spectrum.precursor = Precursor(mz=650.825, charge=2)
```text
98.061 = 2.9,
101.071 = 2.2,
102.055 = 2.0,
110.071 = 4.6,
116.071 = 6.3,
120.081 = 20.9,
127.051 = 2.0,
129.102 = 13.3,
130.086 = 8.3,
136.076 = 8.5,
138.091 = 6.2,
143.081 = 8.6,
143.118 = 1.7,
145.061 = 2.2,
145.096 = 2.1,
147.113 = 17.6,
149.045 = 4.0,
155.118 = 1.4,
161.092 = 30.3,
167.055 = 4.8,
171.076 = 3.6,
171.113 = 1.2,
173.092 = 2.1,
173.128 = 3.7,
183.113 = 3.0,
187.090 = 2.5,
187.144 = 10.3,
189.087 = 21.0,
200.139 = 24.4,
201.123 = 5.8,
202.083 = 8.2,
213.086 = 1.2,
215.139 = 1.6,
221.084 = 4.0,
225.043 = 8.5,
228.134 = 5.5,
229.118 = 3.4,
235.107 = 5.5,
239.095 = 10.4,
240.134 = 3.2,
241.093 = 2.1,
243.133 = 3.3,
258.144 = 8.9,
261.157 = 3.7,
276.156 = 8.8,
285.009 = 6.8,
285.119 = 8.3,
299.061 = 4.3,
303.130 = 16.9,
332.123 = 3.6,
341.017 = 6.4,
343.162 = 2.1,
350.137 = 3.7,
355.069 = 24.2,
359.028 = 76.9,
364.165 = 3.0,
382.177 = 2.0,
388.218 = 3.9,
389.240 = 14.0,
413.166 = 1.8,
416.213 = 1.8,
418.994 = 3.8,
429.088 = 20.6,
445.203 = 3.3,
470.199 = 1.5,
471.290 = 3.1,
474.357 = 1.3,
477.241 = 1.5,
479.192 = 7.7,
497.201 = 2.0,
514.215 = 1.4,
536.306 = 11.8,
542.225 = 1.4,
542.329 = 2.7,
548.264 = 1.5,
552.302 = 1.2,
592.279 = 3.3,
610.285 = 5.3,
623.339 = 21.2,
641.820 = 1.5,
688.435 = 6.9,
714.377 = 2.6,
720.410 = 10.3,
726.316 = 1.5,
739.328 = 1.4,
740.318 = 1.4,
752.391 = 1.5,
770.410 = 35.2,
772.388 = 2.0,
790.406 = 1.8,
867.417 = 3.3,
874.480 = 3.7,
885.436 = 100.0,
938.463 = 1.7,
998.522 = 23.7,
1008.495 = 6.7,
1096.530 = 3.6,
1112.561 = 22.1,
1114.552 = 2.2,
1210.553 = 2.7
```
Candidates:
* TSNIDFSFLEK (prob. 0.99)
Mods: none | Elemental formula: C59H89N13O20 | Theoretical neutral mass: 1299.6347 Da | Bonds covered: 9 of 10 | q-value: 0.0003 | Precursor neutral mass: 1299.635 Da | Residues the ladder does not order: T1-S2
Fragment matches: [(147.113, "y1"), (276.156, "y2"), (389.240, "y3"), (536.306, "y4"), (623.339, "y5"), (770.410, "y6"), (885.436, "y7"), (998.522, "y8"), (1112.561, "y9"), (189.087, "b2"), (303.130, "b3"), (416.213, "b4"), (129.102, "y1-H2O"), (130.086, "y1-NH3"), (258.144, "y2-H2O"), (752.391, "y6-H2O"), (867.417, "y7-H2O"), (171.076, "b2-H2O"), (285.119, "b3-H2O"), (514.215, "b5-NH3"), (161.092, "a2"), (388.218, "a4"), (641.820, "p-H2O++"), (200.139, "internal-NI-CO"), (201.123, "internal-ID-CO"), (202.083, "internal-SN"), (215.139, "internal-LE-CO"), (228.134, "internal-NI"), (229.118, "internal-ID"), (235.107, "internal-FS"), (243.133, "internal-LE"), (332.123, "internal-DFS-H2O"), (343.162, "internal-NID"), (350.137, "internal-DFS"), (364.165, "internal-FSF-H2O"), (382.177, "internal-FSF"), (497.201, "internal-DFSF"), (102.055, "imm(E)"), (120.081, "imm(F)")]

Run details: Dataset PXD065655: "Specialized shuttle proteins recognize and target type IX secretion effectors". Source organism: Flavobacterium johnsoniae. The sample: strain: CJ1827 (streptomycin-resistant derivative of ATCC 17061); material: cell lysate; medium: Casitone Yeast Extract (CYE); extract: anti-GFP co-immunoprecipitation after DSSO cross-linking. The proteins were cleaved with trypsin. Spectra were acquired on Q Exactive Plus. These are deconvoluted peaks, so an ion of higher charge, the precursor included, can appear at its 1+ m/z.